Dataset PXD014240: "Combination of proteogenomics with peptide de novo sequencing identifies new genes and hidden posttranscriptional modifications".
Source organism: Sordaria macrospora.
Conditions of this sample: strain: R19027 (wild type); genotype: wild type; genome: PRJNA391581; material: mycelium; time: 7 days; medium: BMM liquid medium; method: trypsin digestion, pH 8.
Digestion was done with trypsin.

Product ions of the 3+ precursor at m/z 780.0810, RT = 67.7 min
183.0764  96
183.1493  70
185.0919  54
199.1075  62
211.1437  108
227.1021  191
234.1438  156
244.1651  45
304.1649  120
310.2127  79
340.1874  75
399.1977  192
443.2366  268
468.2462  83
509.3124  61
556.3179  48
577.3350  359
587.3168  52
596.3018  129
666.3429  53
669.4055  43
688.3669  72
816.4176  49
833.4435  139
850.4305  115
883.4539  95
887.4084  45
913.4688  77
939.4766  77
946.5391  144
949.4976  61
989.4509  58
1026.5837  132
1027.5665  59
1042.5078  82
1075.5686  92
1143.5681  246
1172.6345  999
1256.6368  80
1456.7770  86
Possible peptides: {"AQPIVTEGSPSVPELQQPFVSK": "90%"}
Chemical formula: C105H168N26O34 | Calculated mass: 2337.2216 Da | Matched intensity: 62% | Bond coverage: 8 of 21 | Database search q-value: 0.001 | Species: Sordaria macrospora | Peptide ends: one end was not made by the enzyme
Fragment ions: b_2-NH3 at 183.0764 | PI-CO internal at 183.1493 | SP internal at 185.0919 | PE-CO internal at 199.1075 | PI internal at 211.1437 | PE internal at 227.1021 | y_2 at 234.1438 | PIV internal at 310.2127 | PEL internal at 340.1874 | PELQ internal at 468.2462 | b_5 at 509.3124 | y_5 at 577.3350 | PELQQ internal at 596.3018 | y_6-NH3 at 688.3669 | y_7-NH3 at 816.4176 | y_7 at 833.4435 | b_9 at 883.4539 | y_8 at 946.5391 | y_9 at 1075.5686 | y_10 at 1172.6345